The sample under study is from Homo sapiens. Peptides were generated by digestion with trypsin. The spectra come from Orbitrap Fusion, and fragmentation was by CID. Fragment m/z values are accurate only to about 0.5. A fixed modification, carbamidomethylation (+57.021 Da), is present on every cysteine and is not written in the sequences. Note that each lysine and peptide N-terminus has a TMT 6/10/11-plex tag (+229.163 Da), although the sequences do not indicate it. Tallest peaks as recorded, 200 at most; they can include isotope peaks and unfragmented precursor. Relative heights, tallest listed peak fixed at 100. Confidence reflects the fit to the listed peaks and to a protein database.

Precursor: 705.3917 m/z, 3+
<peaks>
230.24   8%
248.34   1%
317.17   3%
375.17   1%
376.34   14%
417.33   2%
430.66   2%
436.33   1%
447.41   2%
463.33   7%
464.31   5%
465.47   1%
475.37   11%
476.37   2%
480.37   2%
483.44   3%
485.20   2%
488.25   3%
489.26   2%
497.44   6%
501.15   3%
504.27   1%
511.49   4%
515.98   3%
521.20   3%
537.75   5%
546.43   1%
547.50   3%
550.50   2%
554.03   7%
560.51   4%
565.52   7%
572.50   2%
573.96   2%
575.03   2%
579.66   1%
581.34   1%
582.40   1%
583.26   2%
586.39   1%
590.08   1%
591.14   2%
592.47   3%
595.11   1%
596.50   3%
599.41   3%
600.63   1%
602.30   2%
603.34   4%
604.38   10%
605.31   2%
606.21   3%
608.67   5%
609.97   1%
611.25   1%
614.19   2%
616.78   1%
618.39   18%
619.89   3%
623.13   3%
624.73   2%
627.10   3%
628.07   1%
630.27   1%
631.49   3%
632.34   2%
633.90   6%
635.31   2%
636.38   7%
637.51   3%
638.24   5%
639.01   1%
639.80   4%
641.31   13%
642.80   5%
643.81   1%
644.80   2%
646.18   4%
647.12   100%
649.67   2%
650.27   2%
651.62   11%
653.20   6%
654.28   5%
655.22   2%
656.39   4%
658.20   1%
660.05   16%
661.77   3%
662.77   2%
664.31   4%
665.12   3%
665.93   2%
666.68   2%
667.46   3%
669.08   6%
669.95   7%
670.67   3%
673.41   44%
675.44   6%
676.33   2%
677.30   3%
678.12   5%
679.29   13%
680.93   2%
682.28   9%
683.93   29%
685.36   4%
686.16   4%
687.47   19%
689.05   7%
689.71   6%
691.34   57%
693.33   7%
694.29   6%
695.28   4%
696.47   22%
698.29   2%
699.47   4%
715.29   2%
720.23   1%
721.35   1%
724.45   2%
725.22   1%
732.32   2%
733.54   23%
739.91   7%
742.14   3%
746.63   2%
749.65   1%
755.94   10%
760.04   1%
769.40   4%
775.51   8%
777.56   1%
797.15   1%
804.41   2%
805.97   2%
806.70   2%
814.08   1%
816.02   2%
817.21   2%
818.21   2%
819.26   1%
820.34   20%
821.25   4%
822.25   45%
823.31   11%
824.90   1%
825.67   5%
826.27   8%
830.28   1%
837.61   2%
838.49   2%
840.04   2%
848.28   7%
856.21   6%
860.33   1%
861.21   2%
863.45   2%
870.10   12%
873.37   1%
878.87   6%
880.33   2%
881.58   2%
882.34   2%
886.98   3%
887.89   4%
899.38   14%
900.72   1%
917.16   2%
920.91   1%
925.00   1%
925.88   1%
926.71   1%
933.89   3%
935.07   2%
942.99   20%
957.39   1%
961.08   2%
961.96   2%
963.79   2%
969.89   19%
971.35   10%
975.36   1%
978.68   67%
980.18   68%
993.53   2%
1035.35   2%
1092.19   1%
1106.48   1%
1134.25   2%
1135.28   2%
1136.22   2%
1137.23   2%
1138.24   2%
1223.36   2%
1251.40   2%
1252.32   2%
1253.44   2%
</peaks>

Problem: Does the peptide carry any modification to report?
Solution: No modification to report.

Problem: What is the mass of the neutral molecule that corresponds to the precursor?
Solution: Computed: 2113.153 Da. Method: (m/z − 1.00728) × 3.

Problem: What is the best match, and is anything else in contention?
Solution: SFTAADSKDEEVK 99%

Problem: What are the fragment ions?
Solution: b1 at 317.17 | y1 at 376.34 | y2 at 475.37 | y2 isotope at 476.37 | y3 at 604.38 | y3 isotope at 605.31 | b4-18 at 618.39 | b4 at 636.38 | b4 isotope at 637.51 | y7^2 at 647.12 | b9^2 at 691.34 | y4 at 733.54 | b10^2 at 755.94 | y10^2 at 775.51 | b11^2 at 820.34 | b6 at 822.25 | b6 isotope at 823.31 | b12^2 at 870.10 | y12^2 at 899.38

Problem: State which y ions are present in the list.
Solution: y1, y2, y3, y4, y7, y10 and y12.

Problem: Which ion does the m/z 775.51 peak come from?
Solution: What appears at m/z 775.51 is y10^2, namely the last 10 residues (AADSKDEEVK), charge 2+.

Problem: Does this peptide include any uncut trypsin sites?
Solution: n = 1; after K8.